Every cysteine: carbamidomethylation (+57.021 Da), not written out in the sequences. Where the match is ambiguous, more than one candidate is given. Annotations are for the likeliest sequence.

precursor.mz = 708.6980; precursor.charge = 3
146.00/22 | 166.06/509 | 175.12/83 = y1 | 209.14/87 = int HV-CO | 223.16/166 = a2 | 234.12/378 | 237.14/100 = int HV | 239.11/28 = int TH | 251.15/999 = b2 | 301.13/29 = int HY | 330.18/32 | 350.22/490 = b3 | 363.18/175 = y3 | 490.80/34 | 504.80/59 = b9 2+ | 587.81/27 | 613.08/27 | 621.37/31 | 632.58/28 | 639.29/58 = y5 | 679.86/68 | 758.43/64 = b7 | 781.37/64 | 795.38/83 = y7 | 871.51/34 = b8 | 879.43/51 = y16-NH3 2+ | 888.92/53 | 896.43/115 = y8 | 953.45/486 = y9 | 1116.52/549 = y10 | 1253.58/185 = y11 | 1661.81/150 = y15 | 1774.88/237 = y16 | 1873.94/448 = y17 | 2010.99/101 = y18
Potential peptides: {"IHVLTHGLHYGTGVFEGMR": "99%"}
PTMs: none; Molecular formula: C96H146N28O25S; Theoretical neutral mass: 2123.0735 Da; Error: -0.6 ppm; Intensity explained: 79%; Bond coverage: 13 of 18; From protein: Branched-chain-amino-acid aminotransferase (ilvE2, A0A060HII9); Location: 22-40

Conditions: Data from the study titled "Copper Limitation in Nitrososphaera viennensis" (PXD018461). The sample analysed here came from Nitrososphaera viennensis EN76. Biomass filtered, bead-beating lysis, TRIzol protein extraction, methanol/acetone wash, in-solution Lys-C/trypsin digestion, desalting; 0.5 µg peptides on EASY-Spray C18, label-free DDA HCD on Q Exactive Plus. Conditions of this sample: strain: EN76; material: cells; treatment: copper limitation (TETA chelator); time: 13 days; extract: TRIzol protein extract. For digestion, trypsin was used. The peptides were measured on Q Exactive Plus. The software merged each recognised isotope cluster into one peak at charge 1.